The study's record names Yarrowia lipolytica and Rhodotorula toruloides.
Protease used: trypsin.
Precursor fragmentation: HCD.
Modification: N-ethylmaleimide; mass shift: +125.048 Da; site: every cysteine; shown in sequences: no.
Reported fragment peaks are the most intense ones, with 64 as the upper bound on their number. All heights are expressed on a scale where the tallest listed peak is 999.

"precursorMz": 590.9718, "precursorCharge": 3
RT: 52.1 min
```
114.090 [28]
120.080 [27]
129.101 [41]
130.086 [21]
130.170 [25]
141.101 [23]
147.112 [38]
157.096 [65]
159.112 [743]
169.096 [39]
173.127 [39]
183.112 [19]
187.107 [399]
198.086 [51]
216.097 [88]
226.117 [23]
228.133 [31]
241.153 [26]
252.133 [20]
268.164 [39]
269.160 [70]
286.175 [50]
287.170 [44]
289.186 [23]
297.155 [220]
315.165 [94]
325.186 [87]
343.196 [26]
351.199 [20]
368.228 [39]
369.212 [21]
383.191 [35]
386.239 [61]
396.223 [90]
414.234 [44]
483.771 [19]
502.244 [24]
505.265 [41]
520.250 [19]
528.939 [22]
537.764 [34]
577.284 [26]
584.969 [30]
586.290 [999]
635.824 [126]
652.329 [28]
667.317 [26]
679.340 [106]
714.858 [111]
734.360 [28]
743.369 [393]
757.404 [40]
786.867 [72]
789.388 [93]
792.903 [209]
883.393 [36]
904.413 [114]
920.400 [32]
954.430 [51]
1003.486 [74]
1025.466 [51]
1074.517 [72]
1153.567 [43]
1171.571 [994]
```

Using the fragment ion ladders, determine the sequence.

The precursor sits at m/z 590.9718 with charge 3+, so the neutral mass is 1769.894 Da.

Start at 19.018 (water plus a proton) and follow the y series from the C-terminus:
y1 147.112: +128.094 = K
y3 289.186: +142.074 = a mass that would fit A + A
y5 505.265: +216.079 = a gap that could be D + T, or E + S
y6 652.329: +147.064 = F
y7 789.388: +137.059 = H
y8 904.413: +115.025 = D
y9 1003.486: +99.073 = V
y10 1074.517: +71.031 = A
y11 1171.571: +97.054 = P
Intact peptide (MH+) less the final y ion: 599.33 = a gap, not read here

b ladder (N-terminus first), start = proton (1.007):
b2 187.107: +186.100 = a gap that could be S + V
b3 286.175: +99.068 = V
b4 343.196: +57.021 = G
b5 414.234: +71.038 = A

The complement of y 1171.571 lies 186.10 from b 414.234: a gap that could be S + V

Putting the steps together: (186.100 Da)VGA(186.10 Da)PAVDHF(216.079 Da)(142.074 Da)K. This is not a full sequence.

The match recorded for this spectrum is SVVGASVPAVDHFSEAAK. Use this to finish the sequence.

186.100: SV, 186.100 by calculation
186.10: SV, 186.100 by calculation
216.079: SE, 216.075 by calculation
142.074: AA, 142.074 by calculation
The whole peptide comes to 1769.895 Da, against 1769.894 measured.

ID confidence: 99%
Ion assignments:
586.290	y11++
1171.571	y11+
159.112	a2+
187.107	b2+
743.369	y15++
792.903	y16++
635.824	y12++
904.413	y8+
714.858	y14++
679.340	y13++
315.165	int. VGAS
789.388	y7+
396.223	b5-H2O+
216.097	int. GAS
325.186	b4-H2O+
1003.486	y9+
1074.517	y10+
157.096	int. VG
386.239	a5+
198.086	int. GAS-H2O
286.175	b3+
414.234	b5+
1153.567	y11-H2O+
505.265	y5+
129.101	y1-H2O+
169.096	b2-H2O+
268.164	b3-H2O+
147.112	y1+
383.191	int. PAVD
537.764	y10++
228.133	int. VGA
584.969	precursor-H2O+++
652.329	y6+
734.360	y15-H2O++
120.080	immonium F
577.284	y11-H2O++
343.196	b4+
667.317	int. PAVDHF
502.244	y9++
289.186	y3+
528.939	y16+++
130.086	y1-NH3+
520.250	int. PAVDH